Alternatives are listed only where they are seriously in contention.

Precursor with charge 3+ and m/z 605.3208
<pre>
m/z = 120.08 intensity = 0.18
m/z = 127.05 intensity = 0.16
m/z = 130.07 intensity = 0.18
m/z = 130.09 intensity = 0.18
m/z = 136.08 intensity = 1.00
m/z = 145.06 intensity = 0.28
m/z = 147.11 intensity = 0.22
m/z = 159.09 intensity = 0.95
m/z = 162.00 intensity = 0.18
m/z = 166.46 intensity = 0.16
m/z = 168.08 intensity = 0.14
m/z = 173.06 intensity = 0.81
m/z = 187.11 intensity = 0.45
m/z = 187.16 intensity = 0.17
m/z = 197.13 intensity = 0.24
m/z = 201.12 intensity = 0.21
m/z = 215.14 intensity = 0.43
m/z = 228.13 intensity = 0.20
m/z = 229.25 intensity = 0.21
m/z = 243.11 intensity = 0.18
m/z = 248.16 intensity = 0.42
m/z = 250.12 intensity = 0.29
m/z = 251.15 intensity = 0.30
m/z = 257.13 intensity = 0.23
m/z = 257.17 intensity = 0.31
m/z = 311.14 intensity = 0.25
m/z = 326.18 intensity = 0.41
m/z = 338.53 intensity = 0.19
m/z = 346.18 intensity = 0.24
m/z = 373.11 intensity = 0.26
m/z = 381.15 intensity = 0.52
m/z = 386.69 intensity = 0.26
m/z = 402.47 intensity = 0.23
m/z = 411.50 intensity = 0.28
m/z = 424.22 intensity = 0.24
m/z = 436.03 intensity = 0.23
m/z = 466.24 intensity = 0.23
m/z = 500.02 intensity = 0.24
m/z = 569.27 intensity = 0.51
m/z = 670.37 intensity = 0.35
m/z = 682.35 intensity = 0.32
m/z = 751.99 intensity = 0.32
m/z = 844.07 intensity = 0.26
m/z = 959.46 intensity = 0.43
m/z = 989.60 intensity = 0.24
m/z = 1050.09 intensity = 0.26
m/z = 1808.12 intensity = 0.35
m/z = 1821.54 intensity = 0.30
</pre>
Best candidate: ITTVQQAINYINEHLG
Chance of being right: 90%
Mods: none | Elemental formula: C80H128N22O26 | Calculated monoisotopic mass: 1812.9370 Da | Matched intensity: 26% | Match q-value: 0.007 | Protein: Acyl carrier protein (acpP, A0A2K8U9S2) | Protein's organism: Candidatus Thiodictyon | Residues the ladder does not order: I1-T2, T3-I8, N9-Y10, N12-E13, H14-G16
Peak identities: y3 +HLG 326.18, y5 +NE 569.27, y6 +I 682.35, y8 +NY 959.46, b2 +IT 215.14, b2-H2O 197.13, internal NEH 381.15, Imm-Y 136.08

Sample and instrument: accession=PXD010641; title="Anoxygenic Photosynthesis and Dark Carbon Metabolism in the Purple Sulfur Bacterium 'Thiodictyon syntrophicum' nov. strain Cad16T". Sample from Candidatus Thiodictyon syntrophicum str. Cad16. Recorded for this sample: strain: Cad16T; genome: GCA_002813775.1; material: cells from in situ dialysis bag culture; medium: autotrophic Pfennig's medium II; setting: Lake Cadagno chemocline, in situ. Enzymatic digestion was performed using trypsin. Instrument and fragmentation method: Q Exactive, HCD.